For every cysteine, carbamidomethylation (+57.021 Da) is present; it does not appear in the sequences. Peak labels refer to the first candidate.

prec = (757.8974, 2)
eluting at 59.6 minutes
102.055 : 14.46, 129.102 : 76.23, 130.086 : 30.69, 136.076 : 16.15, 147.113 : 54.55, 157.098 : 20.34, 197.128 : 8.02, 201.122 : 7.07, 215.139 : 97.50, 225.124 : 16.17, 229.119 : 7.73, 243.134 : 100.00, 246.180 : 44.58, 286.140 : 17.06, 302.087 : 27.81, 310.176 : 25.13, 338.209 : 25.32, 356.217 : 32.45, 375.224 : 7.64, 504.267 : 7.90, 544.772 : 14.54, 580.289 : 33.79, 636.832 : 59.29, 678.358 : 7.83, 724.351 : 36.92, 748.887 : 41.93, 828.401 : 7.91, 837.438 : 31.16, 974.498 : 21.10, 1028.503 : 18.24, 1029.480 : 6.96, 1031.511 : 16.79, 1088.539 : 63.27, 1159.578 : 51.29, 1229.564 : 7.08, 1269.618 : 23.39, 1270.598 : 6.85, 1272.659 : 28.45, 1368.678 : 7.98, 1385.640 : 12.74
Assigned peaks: y(1)+ = 147.113, y(2)+ = 246.180, y(3)+ = 375.224, y(4)+ = 504.267, y(6)+ = 724.351, y(7)+ = 837.438, y(8)+ = 974.498, y(9)+ = 1031.511, y(10)+ = 1088.539, y(10)++ = 544.772, y(11)+ = 1159.578, y(11)++ = 580.289, y(12)+ = 1272.659, y(12)++ = 636.832, b(2)+ = 243.134, b(3)+ = 356.217, b(7)+ = 678.358, b(12)+ = 1269.618, b(13)+ = 1368.678, y(1)-H2O+ = 129.102, y(1)-NH3+ = 130.086, b(2)-H2O+ = 225.124, b(3)-H2O+ = 338.209, a(1)+ = 102.055, a(2)+ = 215.139, precursor-H2O++ = 748.887, internal-EV-CO = 201.122, internal-EV = 229.119, Imm-Y = 136.076
Putative peptide: EILAGGHLGYEEVK (0.99)
PTMs: none
Theoretical neutral mass: 1513.7777 Da
Mass error: +1.7 ppm
Matched intensity: 86%
Backbone bonds with an ion: 11 of 13
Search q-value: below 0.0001
Precursor neutral mass: 1513.780 Da
Residues the ladder does not order: E1-I2, G9-Y10

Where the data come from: Organism of origin: Arabidopsis thaliana. Recorded for this sample: strain: Columbia-0; genotype: wild type. Protein cleavage by trypsin. The spectra come from Q Exactive HF, and fragmentation was by HCD.